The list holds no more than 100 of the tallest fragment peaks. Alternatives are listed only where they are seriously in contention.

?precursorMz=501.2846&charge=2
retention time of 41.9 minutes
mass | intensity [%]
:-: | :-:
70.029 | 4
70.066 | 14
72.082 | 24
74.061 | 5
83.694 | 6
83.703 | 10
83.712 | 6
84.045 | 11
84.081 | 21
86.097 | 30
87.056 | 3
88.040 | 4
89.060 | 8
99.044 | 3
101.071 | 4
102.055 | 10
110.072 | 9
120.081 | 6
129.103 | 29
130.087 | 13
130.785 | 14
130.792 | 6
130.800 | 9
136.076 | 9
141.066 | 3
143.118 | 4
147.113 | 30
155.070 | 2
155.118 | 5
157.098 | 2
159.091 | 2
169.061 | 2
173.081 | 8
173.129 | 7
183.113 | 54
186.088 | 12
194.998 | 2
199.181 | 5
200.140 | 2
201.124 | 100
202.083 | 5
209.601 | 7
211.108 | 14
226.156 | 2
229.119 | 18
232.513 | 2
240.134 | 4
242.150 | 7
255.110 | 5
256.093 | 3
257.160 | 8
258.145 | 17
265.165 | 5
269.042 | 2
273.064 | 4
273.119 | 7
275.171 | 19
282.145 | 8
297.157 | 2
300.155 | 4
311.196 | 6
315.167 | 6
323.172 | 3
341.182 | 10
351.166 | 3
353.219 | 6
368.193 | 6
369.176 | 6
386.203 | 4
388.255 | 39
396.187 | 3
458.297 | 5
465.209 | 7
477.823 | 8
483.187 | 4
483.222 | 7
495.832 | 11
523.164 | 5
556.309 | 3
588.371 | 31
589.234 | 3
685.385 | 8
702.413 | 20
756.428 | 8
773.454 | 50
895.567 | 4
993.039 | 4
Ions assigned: y1 147.113 | y2 275.171 | y3 388.255 | y5 588.371 | y6 702.413 | y7 773.454 | b2 229.119 | b3 300.155 | y1-H2O 129.103 | y1-NH3 130.087 | y2-H2O 257.160 | y2-NH3 258.145 | y6-NH3 685.385 | y7-NH3 756.428 | b2-H2O 211.108 | b3-H2O 282.145 | b4-H2O 396.187 | b5-H2O 483.222 | a1 102.055 | a2 201.124 | int(AN) 186.088 | int(NS) 202.083 | int(LQ) 242.150 | int(ANS-H2O) 255.110 | int(ANS) 273.119 | int(NSI-H2O) 297.157 | int(NSI) 315.167 | int(ANSI) 386.203 | immonium V 72.082 | immonium E-H2O 84.045 | immonium K-NH3 84.081 | immonium L/I 86.097 | immonium N 87.056 | immonium Q 101.071
Leading candidate: EVANSILQK (confidence 99%)
Modifications: none
Chemical formula: C43H76N12O15
Calculated mass: 1000.5553 Da
Explained intensity: 63%
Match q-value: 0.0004
From protein: Cytosolic 5'-nucleotidase 3A (NT5C3A, Q9H0P0)
Measured neutral mass: 1000.555 Da
Order not shown by the fragments: E1-V2, S5-I6

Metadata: Sample organism: Homo sapiens. Sample details: material: leukemic blasts; clinical group: acute myeloid leukemia; extract: MHC class I peptides. Enzyme: none (no digestion step). The instrument was Q Exactive HF.